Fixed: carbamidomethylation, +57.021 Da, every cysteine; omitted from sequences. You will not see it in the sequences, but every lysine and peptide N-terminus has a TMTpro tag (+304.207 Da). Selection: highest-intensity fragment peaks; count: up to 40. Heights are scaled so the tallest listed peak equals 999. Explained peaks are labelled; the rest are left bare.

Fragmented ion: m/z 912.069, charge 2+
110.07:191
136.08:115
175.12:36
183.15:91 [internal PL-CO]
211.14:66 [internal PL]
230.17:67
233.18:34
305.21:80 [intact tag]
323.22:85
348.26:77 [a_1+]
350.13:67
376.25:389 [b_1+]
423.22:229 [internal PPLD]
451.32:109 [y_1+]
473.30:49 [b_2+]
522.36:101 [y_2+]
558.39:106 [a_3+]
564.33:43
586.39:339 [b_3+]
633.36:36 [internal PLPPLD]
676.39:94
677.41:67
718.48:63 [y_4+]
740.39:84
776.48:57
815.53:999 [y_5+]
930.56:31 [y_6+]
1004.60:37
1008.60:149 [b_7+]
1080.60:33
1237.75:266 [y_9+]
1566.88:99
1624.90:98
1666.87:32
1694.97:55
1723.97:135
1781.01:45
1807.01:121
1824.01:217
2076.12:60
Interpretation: APLPPLDPPVAK, 0.99
Chemical formula: C74[13C]14H145N15[15N]4O21 | Calculated monoisotopic mass: 1822.1214 Da | Bonds covered: 8 of 11 | Measured neutral mass: 1822.123 Da

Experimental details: Source organism: Python bivittatus. Sample conditions: material: heart ventricle tissue; mixed: pooled feeding timepoints (TMT multiplex). For digestion, trypsin was used. Which instrument? Q Exactive HF-X. Note that fragments of known charge are reported as if singly charged.